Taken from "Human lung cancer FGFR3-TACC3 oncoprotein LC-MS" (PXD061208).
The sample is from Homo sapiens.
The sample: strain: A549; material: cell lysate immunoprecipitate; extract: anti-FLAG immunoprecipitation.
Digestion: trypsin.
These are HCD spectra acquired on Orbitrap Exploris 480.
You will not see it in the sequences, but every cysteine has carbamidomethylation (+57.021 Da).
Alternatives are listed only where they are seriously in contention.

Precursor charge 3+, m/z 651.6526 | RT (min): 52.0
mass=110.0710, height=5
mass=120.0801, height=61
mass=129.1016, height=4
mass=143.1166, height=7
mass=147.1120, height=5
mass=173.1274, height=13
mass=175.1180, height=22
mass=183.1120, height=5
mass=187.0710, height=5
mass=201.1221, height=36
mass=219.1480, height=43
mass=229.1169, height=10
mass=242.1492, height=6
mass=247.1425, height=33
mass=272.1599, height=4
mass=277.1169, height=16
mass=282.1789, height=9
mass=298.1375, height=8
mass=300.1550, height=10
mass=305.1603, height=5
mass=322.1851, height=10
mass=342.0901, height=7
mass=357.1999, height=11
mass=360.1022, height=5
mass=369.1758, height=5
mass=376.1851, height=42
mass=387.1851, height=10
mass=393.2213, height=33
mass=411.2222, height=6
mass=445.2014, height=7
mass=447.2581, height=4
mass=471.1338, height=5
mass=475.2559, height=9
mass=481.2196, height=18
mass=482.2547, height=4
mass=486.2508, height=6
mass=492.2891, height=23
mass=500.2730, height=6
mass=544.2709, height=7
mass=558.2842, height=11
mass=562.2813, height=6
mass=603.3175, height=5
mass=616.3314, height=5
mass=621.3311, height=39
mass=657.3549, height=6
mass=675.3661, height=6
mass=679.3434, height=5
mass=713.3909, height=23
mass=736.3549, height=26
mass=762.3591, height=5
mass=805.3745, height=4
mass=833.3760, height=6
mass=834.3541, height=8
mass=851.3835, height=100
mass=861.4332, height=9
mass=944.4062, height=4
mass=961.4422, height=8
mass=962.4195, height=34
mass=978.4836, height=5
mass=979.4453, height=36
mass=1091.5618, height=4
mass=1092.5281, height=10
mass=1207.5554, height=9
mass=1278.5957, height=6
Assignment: VFEVSLADLQN(deam)DEVAFR - 0.99
Modified residues: deamidation on N11
Theoretical neutral mass: 1951.9527 Da
Precursor mass error: -8.6 ppm
Cleavages seen: 15 of 16
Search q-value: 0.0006
From protein: Small ribosomal subunit protein eS1 (RPS3A, P61247)
Organism: Homo sapiens
Precursor neutral mass: 1951.936 Da
Annotation:
- 175.1180: y1
- 322.1851: y2
- 393.2213: y3
- 492.2891: y4
- 621.3311: y5
- 736.3549: y6
- 851.3835: y7
- 979.4453: y8
- 1092.5281: y9
- 1207.5554: y10
- 1278.5957: y11
- 247.1425: b2
- 376.1851: b3
- 475.2559: b4
- 562.2813: b5
- 675.3661: b6
- 861.4332: b8
- 305.1603: y2-NH3
- 603.3175: y5-H2O
- 833.3760: y7-H2O
- 834.3541: y7-NH3
- 961.4422: y8-H2O
- 962.4195: y8-NH3
- 481.2196: y8-H2O++
- 544.2709: b5-H2O
- 657.3549: b6-H2O
- 219.1480: a2
- 447.2581: a4
- 173.1274: SL-CO internal
- 183.1120: SL-H2O internal
- 187.0710: AD internal
- 201.1221: SL internal
- 229.1169: EV internal
- 242.1492: LQ internal
- 272.1599: SLA internal
- 277.1169: FE internal
- 300.1550: LAD internal
- 342.0901: N(deam)DE-H2O internal
- 360.1022: N(deam)DE internal
- 387.1851: SLAD internal
- 120.0801: immonium F